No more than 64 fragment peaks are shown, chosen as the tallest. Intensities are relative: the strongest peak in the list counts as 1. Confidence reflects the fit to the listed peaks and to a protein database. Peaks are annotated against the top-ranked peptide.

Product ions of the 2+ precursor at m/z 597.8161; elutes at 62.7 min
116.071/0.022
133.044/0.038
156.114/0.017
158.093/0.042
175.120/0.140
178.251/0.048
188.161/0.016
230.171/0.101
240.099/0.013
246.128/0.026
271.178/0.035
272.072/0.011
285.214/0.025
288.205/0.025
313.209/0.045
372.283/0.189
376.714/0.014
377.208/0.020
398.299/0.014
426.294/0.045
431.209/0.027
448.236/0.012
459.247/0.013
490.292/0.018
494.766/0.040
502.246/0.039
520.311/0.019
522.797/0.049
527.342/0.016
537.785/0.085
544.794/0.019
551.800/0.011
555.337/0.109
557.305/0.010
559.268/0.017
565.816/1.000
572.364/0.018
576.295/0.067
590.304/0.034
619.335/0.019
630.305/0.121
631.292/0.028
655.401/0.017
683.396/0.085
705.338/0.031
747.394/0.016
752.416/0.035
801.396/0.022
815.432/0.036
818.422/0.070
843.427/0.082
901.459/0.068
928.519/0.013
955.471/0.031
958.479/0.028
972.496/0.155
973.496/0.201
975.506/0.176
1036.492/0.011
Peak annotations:
  175.120 y1
  288.205 y2
  448.236 y3
  576.295 y4
  705.338 y5
  818.422 y6
  377.208 b1
  490.292 b2
  619.335 b3
  747.394 b4
  158.093 y1-NH3
  271.178 y2-NH3
  431.209 y3-NH3
  559.268 y4-NH3
  801.396 y6-NH3
  426.294 b2-CH4SO
  555.337 b3-CH4SO
  683.396 b4-CH4SO
  843.427 b5-CH4SO
  565.816 prec-CH4SO++
  133.044 imm C(cam)
  230.171 tag ion
Top candidate: (tmt)-M(ox)IEQC(cam)LR, probability 99%
Formula: C46[13C]4H88N13[15N]O15S2 | Precursor mass error: +6.4 ppm | Share of listed intensity explained: 54% | Cleavages seen: 6 of 6 | Taxon: Desulfitobacterium hafniense | Measured neutral mass: 1193.618 Da

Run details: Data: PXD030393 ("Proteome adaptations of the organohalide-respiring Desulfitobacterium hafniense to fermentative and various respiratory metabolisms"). The analysed material came from Desulfitobacterium hafniense DCB-2. Conditions of this sample: strain: DCB-2; material: cells; extract: OFF-Gel peptide fraction; fraction: 08. The enzyme used for digestion was trypsin. Fragment spectra were generated by HCD and measured on Orbitrap Fusion Lumos.